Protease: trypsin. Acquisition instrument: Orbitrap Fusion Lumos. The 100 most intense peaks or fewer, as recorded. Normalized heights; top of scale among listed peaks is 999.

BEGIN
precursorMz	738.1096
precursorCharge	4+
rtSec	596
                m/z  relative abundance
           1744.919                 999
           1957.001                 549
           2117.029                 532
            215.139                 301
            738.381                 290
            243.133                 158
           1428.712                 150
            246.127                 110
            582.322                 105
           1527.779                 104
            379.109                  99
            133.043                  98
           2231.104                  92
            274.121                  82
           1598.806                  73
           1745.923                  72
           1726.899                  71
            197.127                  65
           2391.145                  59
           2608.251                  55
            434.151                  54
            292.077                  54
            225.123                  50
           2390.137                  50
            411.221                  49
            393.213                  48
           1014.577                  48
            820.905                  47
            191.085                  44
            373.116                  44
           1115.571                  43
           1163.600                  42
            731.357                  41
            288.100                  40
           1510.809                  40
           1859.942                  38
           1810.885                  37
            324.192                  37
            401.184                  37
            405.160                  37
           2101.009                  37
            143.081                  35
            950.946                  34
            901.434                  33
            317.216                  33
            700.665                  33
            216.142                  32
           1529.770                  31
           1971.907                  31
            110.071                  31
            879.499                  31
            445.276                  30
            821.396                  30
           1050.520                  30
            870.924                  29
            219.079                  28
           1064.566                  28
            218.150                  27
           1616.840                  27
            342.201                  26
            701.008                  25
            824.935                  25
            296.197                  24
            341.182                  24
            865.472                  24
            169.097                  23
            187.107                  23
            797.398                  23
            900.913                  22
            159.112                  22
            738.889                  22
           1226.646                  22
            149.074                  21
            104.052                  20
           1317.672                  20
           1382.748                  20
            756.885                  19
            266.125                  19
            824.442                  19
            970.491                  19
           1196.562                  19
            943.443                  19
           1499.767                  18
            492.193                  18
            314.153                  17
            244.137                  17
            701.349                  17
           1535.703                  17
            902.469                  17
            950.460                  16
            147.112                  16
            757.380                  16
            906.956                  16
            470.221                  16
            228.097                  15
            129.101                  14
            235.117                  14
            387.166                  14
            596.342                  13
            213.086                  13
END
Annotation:
  104.052 imm(M)
  110.071 imm(H)
  129.101 y1-H2O
  133.043 imm(C(cam))
  147.112 y1
  159.112 y3^2
  169.097 internal VS-H2O
  187.107 internal VS
  191.085 internal SM-CO
  213.086 internal PD
  215.139 a2
  216.142 a2 M+1
  218.150 y2
  219.079 internal SM
  225.123 b2-H2O
  235.117 internal PH
  243.133 b2
  244.137 b2 M+1
  246.127 internal C[+57.0215]I-CO
  266.125 internal HQ
  274.121 internal C[+57.0215]I
  292.077 internal MC[+57.0215]
  317.216 y3
  324.192 b3-H2O
  342.201 b3
  373.116 internal C[+57.0215]PD
  379.109 internal SMC[+57.0215]
  405.160 internal MC[+57.0215]I
  411.221 b4-H2O
  434.151 internal C[+57.0215]IC[+57.0215]
  445.276 y4
  492.193 internal SMC[+57.0215]I
  731.357 internal PDPHQR
  797.398 y20^3
  824.442 y14^2
  970.491 y17-NH3^2
  1014.577 y9
  1050.520 y18-NH3^2
  1115.571 y19^2
  1226.646 y11
  1382.748 y12
  1510.809 y13
  1726.899 y15-H2O
  1744.919 y15
  1745.923 y15 M+1
  1859.942 y16
  1957.001 y17
  2117.029 y18
  2390.137 y20
  2391.145 y20 M+1
  2608.251 y22
Sequences that fit:
#1 ELVSMC[+57.0215]IC[+57.0215]PDPHQRPDIGYVHQVAK (prob. 0.99)
Mods: carbamidomethylation on C6 and carbamidomethylation on C8
Formula: C127H201N37O38S3
Precursor error: -0.1 ppm
Share of listed intensity explained: 69%
Cleavages seen: 17 of 24
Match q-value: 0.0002
Neutral mass: 2948.409 Da
Order not fixed by the main ion series: E1-L2, S4-M5, P15-D16, I17-H21